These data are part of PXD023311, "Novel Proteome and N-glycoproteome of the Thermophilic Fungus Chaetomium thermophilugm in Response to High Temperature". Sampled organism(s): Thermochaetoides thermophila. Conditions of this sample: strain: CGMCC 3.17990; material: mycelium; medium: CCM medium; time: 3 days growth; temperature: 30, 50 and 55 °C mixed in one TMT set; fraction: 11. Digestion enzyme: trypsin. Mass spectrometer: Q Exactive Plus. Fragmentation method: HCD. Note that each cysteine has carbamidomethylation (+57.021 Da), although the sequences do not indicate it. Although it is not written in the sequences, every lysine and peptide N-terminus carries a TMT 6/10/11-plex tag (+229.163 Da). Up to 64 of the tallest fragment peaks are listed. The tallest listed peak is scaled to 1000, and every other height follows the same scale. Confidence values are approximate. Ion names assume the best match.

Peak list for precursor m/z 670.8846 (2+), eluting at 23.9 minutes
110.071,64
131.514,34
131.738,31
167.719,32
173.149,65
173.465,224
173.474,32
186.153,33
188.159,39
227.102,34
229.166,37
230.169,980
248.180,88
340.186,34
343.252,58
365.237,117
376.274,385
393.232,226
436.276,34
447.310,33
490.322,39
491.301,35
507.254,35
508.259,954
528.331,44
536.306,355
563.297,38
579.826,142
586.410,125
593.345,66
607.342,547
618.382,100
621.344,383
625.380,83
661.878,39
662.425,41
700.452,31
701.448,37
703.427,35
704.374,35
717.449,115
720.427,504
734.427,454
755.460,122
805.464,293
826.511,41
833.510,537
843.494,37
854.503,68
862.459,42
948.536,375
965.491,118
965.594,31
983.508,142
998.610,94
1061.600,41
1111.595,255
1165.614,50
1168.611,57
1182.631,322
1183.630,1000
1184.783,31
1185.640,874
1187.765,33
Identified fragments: 230.169: cleaved tag, 365.237: a1+, 376.274: y1+, 393.232: b1+, 508.259: b2+, 536.306: y2+, 593.345: a3+, 607.342: y3+, 621.344: b3+, 661.878: prec-H2O++, 720.427: y4+, 734.427: b4+, 805.464: b5+, 833.510: y5+, 948.536: y6+, 965.491: b6+
Suggested sequence: YDILACK
Conf.: 99%
Mods: only the fixed ones
Theoretical neutral mass: 1339.7576 Da
Mass error: -2.2 ppm
Explained intensity: 56%
Backbone bonds with an ion: 6 of 6
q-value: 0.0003
Neutral mass: 1339.755 Da
Order not shown by the fragments: none